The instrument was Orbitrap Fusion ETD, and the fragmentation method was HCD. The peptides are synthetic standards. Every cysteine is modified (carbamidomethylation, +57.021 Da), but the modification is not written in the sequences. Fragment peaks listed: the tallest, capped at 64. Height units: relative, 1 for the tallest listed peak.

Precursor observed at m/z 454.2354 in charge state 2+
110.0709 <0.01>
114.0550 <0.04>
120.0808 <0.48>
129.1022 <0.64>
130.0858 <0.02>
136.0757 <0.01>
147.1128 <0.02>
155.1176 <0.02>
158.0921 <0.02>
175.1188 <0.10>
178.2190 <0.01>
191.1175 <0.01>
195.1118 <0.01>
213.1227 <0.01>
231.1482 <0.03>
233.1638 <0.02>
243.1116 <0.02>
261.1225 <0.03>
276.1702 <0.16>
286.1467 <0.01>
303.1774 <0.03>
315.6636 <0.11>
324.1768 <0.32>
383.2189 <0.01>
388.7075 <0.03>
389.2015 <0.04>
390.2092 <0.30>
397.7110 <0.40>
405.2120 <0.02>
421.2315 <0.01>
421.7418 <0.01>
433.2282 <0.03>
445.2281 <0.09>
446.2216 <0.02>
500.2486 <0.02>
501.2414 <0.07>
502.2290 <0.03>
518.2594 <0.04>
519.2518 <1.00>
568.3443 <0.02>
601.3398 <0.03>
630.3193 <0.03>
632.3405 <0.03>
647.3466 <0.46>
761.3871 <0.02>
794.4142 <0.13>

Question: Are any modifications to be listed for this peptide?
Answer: Yes, this peptide carries acetylation on the N-terminus.

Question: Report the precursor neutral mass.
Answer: M = (m/z − 1.00728) × 2 = 906.456 Da.

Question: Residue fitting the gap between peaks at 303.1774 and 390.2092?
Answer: Taking the difference yields 87.0318, in agreement with serine (S), residue mass 87.0320.

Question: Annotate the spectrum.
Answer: {"y1 +R": 175.1188, "y2 +Q": 303.1774, "y3 +S": 390.2092, "y4 +E": 519.2518, "y5 +K": 647.3466, "y5++": 324.1768, "y6 +F": 794.4142, "y6++": 397.7110, "b1 +(ac)-A": 114.0550, "b2 +F": 261.1225, "b4 +KE": 518.2594, "y1-NH3": 158.0921, "y4-H2O": 501.2414, "y4-NH3": 502.2290, "y5-NH3": 630.3193, "y5-NH3++": 315.6636, "y6-H2O++": 388.7075, "y6-NH3++": 389.2015, "b2-H2O": 243.1116, "b4-H2O": 500.2486, "parent-H2O++": 445.2281, "int(FK)": 276.1702, "int(FKE)": 405.2120, "imm(F)": 120.0808}

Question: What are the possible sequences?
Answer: {"(ac)-AFKESQR": 0.85}